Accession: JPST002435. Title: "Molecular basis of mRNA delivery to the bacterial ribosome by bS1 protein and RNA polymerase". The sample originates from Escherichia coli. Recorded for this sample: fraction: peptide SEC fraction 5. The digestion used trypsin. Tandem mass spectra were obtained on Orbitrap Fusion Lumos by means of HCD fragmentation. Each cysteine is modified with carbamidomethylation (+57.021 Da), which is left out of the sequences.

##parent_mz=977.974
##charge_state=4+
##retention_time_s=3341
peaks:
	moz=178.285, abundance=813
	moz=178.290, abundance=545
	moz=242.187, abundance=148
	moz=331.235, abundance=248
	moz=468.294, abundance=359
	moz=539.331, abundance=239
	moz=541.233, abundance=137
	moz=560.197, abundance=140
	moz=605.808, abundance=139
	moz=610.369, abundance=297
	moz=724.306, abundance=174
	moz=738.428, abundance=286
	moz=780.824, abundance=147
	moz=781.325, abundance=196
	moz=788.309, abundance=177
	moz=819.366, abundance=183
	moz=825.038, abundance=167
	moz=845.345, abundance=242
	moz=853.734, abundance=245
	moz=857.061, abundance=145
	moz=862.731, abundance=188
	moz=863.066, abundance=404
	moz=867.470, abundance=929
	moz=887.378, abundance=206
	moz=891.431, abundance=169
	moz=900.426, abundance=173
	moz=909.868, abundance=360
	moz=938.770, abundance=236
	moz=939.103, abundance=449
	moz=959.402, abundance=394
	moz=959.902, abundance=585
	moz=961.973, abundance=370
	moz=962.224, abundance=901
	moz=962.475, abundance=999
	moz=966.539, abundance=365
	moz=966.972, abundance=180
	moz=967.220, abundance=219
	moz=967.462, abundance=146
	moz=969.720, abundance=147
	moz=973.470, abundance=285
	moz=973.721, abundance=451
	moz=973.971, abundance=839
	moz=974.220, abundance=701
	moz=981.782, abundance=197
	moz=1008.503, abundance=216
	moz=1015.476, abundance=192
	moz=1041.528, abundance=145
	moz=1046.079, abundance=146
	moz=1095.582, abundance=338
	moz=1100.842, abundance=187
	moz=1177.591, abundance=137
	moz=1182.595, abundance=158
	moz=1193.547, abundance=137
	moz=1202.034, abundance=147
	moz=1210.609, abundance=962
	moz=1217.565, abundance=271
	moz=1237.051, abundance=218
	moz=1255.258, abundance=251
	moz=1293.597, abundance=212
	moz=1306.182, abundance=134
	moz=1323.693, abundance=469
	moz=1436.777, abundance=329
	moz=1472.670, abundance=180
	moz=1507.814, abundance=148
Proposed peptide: M[Oxidation]SMGHEVVGHW[Dioxidation]FNEEVKENLALLDEVEQAAHALK
Estimated probability: 60%
Not ruled out: MSM[Oxidation]GHEVVGHW[Dioxidation]FNEEVKENLALLDEVEQAAHALK, 30%
The peaks do not settle the modification site.
Protein: UPF0231 protein YacL (yacL, P0A8E6); Protein's organism: Escherichia coli; Precursor neutral mass: 3907.867 Da
Annotation, taking the likeliest candidate: 331.235 is y3, 468.294 is y4, 539.331 is y5, 610.369 is y6, 738.428 is y7, 867.470 is y8, 966.539 is y9, 1095.582 is y10, 1210.609 is y11, 605.808 is y11(2+), 1323.693 is y12, 1436.777 is y13, 1507.814 is y14, 1046.079 is y19(2+), 560.197 is b5, 788.309 is b7, 887.378 is b8, 541.233 is b10(2+), 780.824 is b13(2+), 845.345 is b14(2+), 909.868 is b15(2+), 959.402 is b16(2+), 1237.051 is b21(2+), 825.038 is b21(3+), 1293.597 is b22(2+), 862.731 is b22(3+), 900.426 is b23(3+), 938.770 is b24(3+), 981.782 is b25(3+), 1193.547 is b31(3+), 242.187 is y2-H2O, 724.306 is b7-CH4SO, 961.973 is parent-CH4SO(4+), 973.470 is parent-H2O(4+), 973.721 is parent-NH3(4+), 781.325 is b13(2+) isotope, 863.066 is b22(3+) isotope, 939.103 is b24(3+) isotope, 959.902 is b16(2+) isotope, 962.224 is parent-CH4SO(4+) isotope, 962.475 is parent-CH4SO(4+) 2nd isotope, 973.971 is parent-NH3(4+) isotope, 974.220 is parent-NH3(4+) 2nd isotope